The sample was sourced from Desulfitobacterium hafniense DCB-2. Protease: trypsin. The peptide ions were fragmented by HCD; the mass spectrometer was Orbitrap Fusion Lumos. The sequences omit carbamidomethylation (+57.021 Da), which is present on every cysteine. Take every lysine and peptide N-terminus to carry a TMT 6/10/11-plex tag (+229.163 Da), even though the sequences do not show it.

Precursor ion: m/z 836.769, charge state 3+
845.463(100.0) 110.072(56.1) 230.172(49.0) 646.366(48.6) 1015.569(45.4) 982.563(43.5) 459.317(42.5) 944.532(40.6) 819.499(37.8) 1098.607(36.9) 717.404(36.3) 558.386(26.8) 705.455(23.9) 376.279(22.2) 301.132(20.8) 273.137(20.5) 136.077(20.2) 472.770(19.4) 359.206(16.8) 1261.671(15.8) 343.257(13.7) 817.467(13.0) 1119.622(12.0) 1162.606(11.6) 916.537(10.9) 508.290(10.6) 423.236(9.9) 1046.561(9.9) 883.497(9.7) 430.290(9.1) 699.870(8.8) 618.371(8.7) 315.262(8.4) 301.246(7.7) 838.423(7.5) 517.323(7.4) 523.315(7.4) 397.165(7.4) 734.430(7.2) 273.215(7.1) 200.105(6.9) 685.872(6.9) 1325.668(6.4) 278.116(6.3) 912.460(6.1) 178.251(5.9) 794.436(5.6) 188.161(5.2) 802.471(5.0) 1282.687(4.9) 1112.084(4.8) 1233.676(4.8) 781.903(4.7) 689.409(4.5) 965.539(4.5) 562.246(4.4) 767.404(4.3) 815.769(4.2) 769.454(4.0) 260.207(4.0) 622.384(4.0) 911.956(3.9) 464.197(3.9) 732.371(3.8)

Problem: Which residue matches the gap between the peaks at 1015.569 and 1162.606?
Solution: The spacing of 147.037 matches methionine (M) with oxidation, whose residue mass is 147.035.

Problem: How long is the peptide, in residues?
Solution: The peptide has 17 residues.

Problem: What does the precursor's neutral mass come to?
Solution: 2507.285 Da, where the mass equals 3 times (m/z − 1.00728).

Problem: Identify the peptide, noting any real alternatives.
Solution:
1) LSSEAQVAM[Oxidation]YHYNFVM[Oxidation]K | 0.99

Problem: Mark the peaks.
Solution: 376.279 (y1) | 523.315 (y2) | 622.384 (y3) | 769.454 (y4) | 883.497 (y5) | 1046.561 (y6) | 343.257 (b1) | 430.290 (b2) | 517.323 (b3) | 646.366 (b4) | 717.404 (b5) | 845.463 (b6) | 944.532 (b7) | 1015.569 (b8) | 1162.606 (b9) | 1325.668 (b10) | 459.317 (y2-CH4SO) | 558.386 (y3-CH4SO) | 705.455 (y4-CH4SO) | 819.499 (y5-CH4SO) | 982.563 (y6-CH4SO) | 1119.622 (y7-CH4SO) | 1282.687 (y8-CH4SO) | 1098.607 (b9-CH4SO) | 1261.671 (b10-CH4SO) | 315.262 (a1) | 618.371 (a4) | 689.409 (a5) | 817.467 (a6) | 916.537 (a7) | 200.105 (int AQ) | 273.137 (int YH-CO) | 278.116 (int YN) | 301.132 (int YH) | 464.197 (int YHY) | 562.246 (int HYNF) | 110.072 (imm H) | 136.077 (imm Y) | 230.172 (whole tag)